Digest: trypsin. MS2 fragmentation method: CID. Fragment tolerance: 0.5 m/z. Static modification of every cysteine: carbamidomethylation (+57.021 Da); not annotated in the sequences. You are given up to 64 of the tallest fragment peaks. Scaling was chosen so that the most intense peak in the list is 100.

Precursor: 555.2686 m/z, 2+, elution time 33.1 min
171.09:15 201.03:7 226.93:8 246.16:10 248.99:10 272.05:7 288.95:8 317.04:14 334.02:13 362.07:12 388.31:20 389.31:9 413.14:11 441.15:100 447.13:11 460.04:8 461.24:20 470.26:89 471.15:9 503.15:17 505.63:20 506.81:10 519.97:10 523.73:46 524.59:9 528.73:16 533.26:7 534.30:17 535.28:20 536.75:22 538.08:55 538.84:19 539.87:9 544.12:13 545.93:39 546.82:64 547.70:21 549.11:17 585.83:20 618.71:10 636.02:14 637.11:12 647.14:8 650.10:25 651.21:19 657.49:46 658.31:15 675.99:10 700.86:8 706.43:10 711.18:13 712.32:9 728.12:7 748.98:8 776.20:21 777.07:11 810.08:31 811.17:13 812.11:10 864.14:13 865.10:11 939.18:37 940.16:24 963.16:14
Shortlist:
* VAECFDAAVK (prob. 99%)
PTMs: only the fixed ones | Molecular formula: C48H76N12O16S | Theoretical neutral mass: 1108.5223 Da | Precursor mass error: +0.3 ppm | Cleavages seen: 8 of 9 | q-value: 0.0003 | Observed mass: 1108.523 Da
Ion assignments: y2 246.16; y3 317.04; y5 503.15; y6 650.10; y7 810.08; y8 939.18; y8++ 470.26; y9++ 505.63; b2 171.09; b4 460.04; b8 864.14; b9 963.16; a3 272.05; prec-H2O++ 545.93; y7 iso1 811.17; y8 iso1 940.16